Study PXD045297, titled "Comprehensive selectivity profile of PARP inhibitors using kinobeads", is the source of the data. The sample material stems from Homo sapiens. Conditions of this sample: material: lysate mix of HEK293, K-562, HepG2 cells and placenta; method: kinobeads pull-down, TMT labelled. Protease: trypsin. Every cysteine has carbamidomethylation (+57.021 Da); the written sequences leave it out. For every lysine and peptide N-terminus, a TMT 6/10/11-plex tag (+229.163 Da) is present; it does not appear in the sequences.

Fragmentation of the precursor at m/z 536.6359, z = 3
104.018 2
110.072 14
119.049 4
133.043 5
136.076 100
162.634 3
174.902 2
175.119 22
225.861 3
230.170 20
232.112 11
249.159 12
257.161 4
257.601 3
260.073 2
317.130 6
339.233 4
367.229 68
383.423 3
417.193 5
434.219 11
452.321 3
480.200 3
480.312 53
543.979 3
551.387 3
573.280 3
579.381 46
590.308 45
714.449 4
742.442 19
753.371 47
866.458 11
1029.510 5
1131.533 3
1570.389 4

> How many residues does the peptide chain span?
Peptide length = 11 residues.

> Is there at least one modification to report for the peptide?
None to report.

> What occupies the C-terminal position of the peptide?
Arginine, symbol R.

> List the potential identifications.
HIVYLYGVCVR, confident

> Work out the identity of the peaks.
- 110.072: immonium H
- 133.043: immonium C(cam)
- 136.076: immonium Y
- 175.119: y1+
- 230.170: intact tag
- 257.161: y2-NH3+
- 317.130: int GVC
- 339.233: a1+
- 367.229: b1+
- 417.193: y3-NH3+
- 434.219: y3+
- 452.321: a2+
- 480.312: b2+
- 551.387: a3+
- 573.280: y5-NH3+
- 579.381: b3+
- 590.308: y5+
- 714.449: a4+
- 742.442: b4+
- 753.371: y6+
- 866.458: y7+
- 1029.510: y8+